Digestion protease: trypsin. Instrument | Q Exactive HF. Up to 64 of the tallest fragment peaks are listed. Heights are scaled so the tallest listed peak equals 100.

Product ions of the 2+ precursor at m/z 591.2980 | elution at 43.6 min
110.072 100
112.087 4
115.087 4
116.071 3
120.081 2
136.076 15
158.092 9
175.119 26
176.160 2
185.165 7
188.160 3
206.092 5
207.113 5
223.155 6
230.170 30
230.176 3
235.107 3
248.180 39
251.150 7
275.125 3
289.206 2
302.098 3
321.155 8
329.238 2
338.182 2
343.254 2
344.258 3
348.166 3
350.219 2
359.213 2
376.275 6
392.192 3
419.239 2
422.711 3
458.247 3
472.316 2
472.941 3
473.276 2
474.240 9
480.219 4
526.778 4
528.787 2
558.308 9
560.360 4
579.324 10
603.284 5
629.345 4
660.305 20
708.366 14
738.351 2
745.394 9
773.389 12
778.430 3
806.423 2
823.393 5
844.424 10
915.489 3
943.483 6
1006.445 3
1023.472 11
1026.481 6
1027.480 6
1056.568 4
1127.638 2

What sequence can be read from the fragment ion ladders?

With m/z 591.2980 and charge 2+, the precursor has a neutral mass of 1180.581 Da.

The y-ion series, read from the C-terminus, with a start of 19.018 (water plus a proton):
y1 175.119: +156.101 = R
y2 338.182: +163.063 = Y
y 579.324: +241.142 = a gap that may be L/I + Q (this step gives no order)
y 708.366: +129.042 = E
y 823.393: +115.027 = D
Taking the last y ion from MH+ leaves 358.20 = E with the terminal +229.16

The b series is read from the N-terminus and starts from a proton (1.007):
b1 359.213: +358.206 = E with the terminal +229.16
b2 474.240: +115.027 = D
b3 603.284: +129.044 = E
b4 660.305: +57.021 = G
b5 773.389: +113.084 = L/I
b6 844.424: +71.035 = A
Subtracting water and the last b ion from MH+: 319.15 = a gap that may be R + Y (this step gives no order)

Calculated mass 1180.593 Da; matched peptide (tmt)-EDEGIAYR. The masses do not tell L from I, so that choice is not read from the ladders.

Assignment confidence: 0.99
Peak assignments:
112.087: immonium R-NH3
136.076: immonium Y
158.092: y1-NH3
175.119: y1
230.170: tag ion
302.098: internal DEG
321.155: y2-NH3
338.182: y2
359.213: b1
392.192: y3-NH3
474.240: b2
579.324: y5
603.284: b3
660.305: b4
708.366: y6
745.394: a5
773.389: b5
823.393: y7
844.424: b6